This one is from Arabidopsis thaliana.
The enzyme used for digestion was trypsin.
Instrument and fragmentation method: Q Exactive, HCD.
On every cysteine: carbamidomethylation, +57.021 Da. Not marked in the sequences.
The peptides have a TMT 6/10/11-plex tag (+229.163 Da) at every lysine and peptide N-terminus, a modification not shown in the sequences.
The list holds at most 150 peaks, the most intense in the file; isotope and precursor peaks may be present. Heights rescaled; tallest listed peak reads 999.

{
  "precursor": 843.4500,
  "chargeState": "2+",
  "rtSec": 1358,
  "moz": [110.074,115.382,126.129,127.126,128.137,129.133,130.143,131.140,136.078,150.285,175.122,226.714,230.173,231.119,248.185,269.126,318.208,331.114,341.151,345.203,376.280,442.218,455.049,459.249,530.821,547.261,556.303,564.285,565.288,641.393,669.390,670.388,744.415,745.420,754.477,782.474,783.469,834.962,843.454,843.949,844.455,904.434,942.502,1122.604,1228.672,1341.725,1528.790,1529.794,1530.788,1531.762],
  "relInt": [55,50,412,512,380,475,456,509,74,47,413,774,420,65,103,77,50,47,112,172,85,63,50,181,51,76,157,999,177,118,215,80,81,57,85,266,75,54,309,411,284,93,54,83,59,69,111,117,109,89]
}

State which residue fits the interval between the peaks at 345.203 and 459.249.
Gap 114.046: asparagine (N), residue mass 114.043.

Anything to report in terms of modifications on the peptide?
No reportable modification.

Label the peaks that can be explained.
175.122 y1 +R, 564.285 y4 +PYE, 904.434 y7 +PQD, 345.203 b1 +D, 459.249 b2 +N, 556.303 b3 +P, 669.390 b4 +I, 782.474 b5 +L, 1122.604 b8 +PQD, 547.261 y4-NH3, 442.218 b2-NH3, 641.393 a4, 754.477 a5, 843.454 precursor++, 341.151 int. PQD, 136.078 Imm-Y, 230.173 whole tag, 126.129 reporter, 127.126 reporter, 128.137 reporter, 129.133 reporter, 130.143 reporter, 131.140 reporter, 565.288 y4 isotope, 670.388 b4 isotope, 783.469 b5 isotope, 843.949 precursor++ isotope, 844.455 precursor++ 2nd isotope

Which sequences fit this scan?
DNPILPQDPYER
Conf.: very strong, 99%
Next best: none found

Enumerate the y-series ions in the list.
y1, y4 and y7.

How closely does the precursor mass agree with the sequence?
Theoretical m/z = 843.4384, thus error = +13.7 ppm.